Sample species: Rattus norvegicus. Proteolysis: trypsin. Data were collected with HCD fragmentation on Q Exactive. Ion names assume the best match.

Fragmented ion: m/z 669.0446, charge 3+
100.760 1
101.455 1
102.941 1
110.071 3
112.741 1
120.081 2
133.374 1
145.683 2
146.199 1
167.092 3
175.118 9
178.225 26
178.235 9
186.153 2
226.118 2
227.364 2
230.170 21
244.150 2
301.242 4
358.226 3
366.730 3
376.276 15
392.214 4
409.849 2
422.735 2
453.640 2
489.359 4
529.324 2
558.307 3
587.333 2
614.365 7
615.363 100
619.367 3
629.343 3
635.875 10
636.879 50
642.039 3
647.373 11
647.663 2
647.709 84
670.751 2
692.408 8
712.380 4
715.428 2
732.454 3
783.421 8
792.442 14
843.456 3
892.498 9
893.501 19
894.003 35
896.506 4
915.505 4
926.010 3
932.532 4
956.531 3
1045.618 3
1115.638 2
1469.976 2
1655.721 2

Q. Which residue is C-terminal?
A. K = lysine.

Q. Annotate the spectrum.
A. 376.276 is y1; 732.454 is y4; 366.730 is y4++; 932.532 is y6; 1045.618 is y7; 358.226 is b1; 558.307 is b3; 629.343 is b4; 715.428 is y4-NH3; 422.735 is y5-NH3++; 915.505 is y6-NH3; 712.380 is b5-CH4SO; 783.421 is b6-CH4SO; 896.506 is b7-CH4SO; 647.709 is parent-CH4SO+++; 230.170 is tag ion

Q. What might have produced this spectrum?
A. [TMT6plex]-QAEAM[Oxidation]ALLAEAERK[TMT6plex], 99%

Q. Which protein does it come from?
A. Alpha-soluble NSF attachment protein (Napa, P54921), residues 7 to 20.

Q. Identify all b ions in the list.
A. b1, b3 and b4.

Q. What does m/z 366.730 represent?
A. m/z 366.730: y4++, the last 4 residues (AERK), charge 2+.